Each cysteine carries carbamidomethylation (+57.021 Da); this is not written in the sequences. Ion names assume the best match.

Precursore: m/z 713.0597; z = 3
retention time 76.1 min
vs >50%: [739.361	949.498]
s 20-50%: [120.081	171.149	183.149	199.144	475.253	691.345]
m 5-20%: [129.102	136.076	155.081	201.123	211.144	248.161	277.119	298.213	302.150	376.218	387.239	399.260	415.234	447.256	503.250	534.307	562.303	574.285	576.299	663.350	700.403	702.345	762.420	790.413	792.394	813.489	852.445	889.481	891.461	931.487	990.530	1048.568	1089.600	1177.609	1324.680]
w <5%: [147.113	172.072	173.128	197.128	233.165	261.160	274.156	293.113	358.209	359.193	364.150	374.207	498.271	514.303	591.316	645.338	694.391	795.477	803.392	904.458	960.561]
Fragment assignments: 147.113 (y_1); 248.161 (y_2); 376.218 (y_3); 447.256 (y_4); 576.299 (y_5); 739.361 (y_6); 852.445 (y_7); 949.498 (y_8); 475.253 (y_8²⁺); 1048.568 (y_9); 1177.609 (y_10); 1324.680 (y_11); 199.144 (b_2); 298.213 (b_3); 399.260 (b_4); 700.403 (b_7); 813.489 (b_8); 960.561 (b_9); 1089.600 (b_10); 129.102 (y_1-H2O); 358.209 (y_3-H2O); 359.193 (y_3-NH3); 931.487 (y_8-H2O); 795.477 (b_8-H2O); 171.149 (a_2); 155.081 (internal PG); 173.128 (internal VT-CO); 183.149 (internal PI-CO); 197.128 (internal VP); 201.123 (internal VT); 211.144 (internal PI); 233.165 (internal FL-CO); 261.160 (internal FL); 277.119 (internal FE); 293.113 (internal YE); 302.150 (internal PGF); 364.150 (internal YEA); 374.207 (internal PIY); 415.234 (internal PGFL); 503.250 (internal PIYE); 562.303 (internal PGFLF); 574.285 (internal PIYEA); 691.345 (internal PGFLFE); 702.345 (internal PIYEAQ); 120.081 (Imm-F); 136.076 (Imm-Y)
Leading candidate: VVVTPGFLFEVPIYEAQTK - confident
Elemental formula: C103H157N21O28
Bond coverage: 15 of 18
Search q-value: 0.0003
Precursor neutral mass: 2136.157 Da
Residues the ladder does not order: P5-F7

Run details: Protease: trypsin. Acquisition details: instrument Orbitrap Exploris 480, fragmentation HCD.